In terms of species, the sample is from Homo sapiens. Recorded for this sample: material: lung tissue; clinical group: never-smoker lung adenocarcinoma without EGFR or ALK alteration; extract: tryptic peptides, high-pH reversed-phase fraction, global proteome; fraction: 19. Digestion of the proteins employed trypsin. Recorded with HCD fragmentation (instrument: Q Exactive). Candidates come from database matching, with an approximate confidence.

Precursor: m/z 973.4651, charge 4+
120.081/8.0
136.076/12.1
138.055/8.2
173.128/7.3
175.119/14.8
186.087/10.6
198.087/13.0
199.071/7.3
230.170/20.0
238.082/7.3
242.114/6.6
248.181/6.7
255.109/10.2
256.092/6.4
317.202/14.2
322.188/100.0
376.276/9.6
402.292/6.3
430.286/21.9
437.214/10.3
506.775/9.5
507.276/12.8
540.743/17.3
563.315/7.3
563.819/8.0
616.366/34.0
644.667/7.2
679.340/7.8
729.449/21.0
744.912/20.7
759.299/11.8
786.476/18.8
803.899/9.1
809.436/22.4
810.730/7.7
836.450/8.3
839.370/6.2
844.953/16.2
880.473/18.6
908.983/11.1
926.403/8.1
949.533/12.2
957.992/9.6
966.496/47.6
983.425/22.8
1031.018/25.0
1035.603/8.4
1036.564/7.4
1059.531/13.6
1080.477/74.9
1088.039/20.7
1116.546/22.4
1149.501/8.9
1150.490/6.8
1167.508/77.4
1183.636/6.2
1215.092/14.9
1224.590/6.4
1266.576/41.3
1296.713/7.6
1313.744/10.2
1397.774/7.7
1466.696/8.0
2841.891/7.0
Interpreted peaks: 175.119 [y1], 322.188 [y2], 437.214 [y3], 679.340 [y5], 839.370 [y6], 926.403 [y7], 983.425 [y8], 1080.477 [y9], 540.743 [y9^2], 1167.508 [y10], 1266.576 [y11], 1466.696 [y13], 317.202 [b1], 430.286 [b2], 616.366 [b3], 729.449 [b4], 786.476 [b5], 949.533 [b6], 1036.564 [b7], 1183.636 [b8], 1296.713 [b9], 1149.501 [y10-18], 1150.490 [y10-17], 402.292 [a2], 186.087 [internal GQ], 242.114 [internal SPG], 120.081 [Imm-F], 136.076 [Imm-Y], 230.170 [whole tag]
First choice: [TMT6plex]-SLWIGYSFLM[Oxidation]HTAAGDEGGGQSLVSPGSC[Carbamidomethyl]LEDFR isolated at M+1
P(correct): 0.90
Could also be: n/a
Mods: a TMT 6/10/11-plex tag on the N-terminus, oxidation on M10 and carbamidomethylation on C29 | Chemical formula: C168[13C]4H258N43[15N]O55S2 | Share of listed intensity explained: 58% | Bond coverage: 20 of 33 | Neutral mass: 3889.831 Da (M+1 peak) | Order not shown by the fragments: M10-Q21, S22-L23, L30-E31